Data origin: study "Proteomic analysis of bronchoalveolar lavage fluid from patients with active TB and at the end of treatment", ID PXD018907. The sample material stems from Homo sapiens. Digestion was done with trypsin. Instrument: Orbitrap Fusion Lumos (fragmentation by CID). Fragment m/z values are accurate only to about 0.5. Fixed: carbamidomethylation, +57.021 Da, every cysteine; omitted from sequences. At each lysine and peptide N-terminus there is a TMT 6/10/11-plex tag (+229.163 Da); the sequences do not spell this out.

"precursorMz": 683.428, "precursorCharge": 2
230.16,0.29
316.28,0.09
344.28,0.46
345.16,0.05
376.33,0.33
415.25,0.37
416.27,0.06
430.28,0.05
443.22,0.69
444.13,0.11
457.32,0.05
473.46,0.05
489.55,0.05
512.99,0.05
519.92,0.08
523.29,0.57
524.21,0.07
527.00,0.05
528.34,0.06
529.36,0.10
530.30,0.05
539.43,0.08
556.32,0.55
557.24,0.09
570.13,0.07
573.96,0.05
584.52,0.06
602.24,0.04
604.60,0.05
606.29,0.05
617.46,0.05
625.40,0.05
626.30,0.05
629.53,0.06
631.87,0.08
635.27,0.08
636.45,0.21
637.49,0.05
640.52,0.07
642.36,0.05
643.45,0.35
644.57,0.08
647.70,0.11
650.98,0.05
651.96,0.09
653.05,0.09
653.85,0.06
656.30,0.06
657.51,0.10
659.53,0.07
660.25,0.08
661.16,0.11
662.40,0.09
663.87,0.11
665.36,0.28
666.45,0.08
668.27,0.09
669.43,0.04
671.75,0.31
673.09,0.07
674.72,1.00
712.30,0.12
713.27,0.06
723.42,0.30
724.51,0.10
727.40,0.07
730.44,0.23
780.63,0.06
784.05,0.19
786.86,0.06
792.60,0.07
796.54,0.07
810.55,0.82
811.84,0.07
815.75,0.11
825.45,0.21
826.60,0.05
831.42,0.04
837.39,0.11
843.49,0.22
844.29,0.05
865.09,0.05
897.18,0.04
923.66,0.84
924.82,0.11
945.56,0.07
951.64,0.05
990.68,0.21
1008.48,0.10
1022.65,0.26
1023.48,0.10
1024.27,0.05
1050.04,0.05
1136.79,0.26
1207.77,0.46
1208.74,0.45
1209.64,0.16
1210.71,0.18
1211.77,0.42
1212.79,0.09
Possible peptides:
1) NVLSSIFK (firm)
Modifications: only the fixed ones
Formula: C58[13C]8H110N12[15N]2O16
Intensity explained: 55%
Organism: Homo sapiens
Interpreted peaks: 376.33 y(1) +K, 523.29 y(2) +F, 636.45 y(3) +I, 723.42 y(4) +S, 810.55 y(5) +S, 923.66 y(6) +L, 1022.65 y(7) +V, 344.28 b(1) +N, 443.22 b(2) +V, 556.32 b(3) +L, 643.45 b(4) +S, 730.44 b(5) +S, 843.49 b(6) +I, 990.68 b(7) +F, 792.60 y(5)-H2O, 539.43 b(3)-NH3, 625.40 b(4)-H2O, 825.45 b(6)-H2O, 316.28 a(1), 415.25 a(2), 528.34 a(3), 674.72 prec-H2O^2+, 444.13 b(2) isotope, 524.21 y(2) isotope, 557.24 b(3) isotope, 637.49 y(3) isotope, 644.57 b(4) isotope, 724.51 y(4) isotope, 924.82 y(6) isotope, 1023.48 y(7) isotope